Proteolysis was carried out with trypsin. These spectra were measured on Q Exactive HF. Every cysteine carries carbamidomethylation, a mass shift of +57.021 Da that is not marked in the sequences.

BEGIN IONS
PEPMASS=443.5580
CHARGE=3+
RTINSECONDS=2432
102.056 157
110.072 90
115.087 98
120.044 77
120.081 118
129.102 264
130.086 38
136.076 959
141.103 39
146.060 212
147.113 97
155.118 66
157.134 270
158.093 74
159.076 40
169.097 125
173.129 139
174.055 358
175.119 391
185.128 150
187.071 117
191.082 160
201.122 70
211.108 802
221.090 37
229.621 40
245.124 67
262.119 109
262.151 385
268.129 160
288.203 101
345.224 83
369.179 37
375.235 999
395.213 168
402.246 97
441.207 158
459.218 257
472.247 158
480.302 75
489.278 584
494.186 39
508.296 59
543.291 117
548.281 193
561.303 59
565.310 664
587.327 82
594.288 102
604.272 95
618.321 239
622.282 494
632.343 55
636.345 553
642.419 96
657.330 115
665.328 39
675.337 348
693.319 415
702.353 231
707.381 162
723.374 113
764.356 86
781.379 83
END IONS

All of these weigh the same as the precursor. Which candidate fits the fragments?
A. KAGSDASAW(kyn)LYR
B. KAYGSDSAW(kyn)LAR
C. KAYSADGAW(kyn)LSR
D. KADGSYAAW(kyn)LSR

KADGSYAAW(kyn)LSR (D). Matched b and y fragment ions: 2 for A, 3 for B, 7 for C and 10 for D.

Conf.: 90%
What each peak is:
375.235: y3+
136.076: immonium Y
565.310: y4+
636.345: y5+
622.282: b6+
693.319: b7+
175.119: y1+
262.151: y2+
459.218: b5+
548.281: y4-NH3+
707.381: y6+
441.207: b5-H2O+
173.129: internal LS-CO
187.071: internal AD
262.119: internal AW(kyn)
594.288: a6+
604.272: b6-H2O+
764.356: b8+
158.093: y1-NH3+
201.122: internal LS
245.124: y2-NH3+
159.076: internal AD-CO
665.328: a7+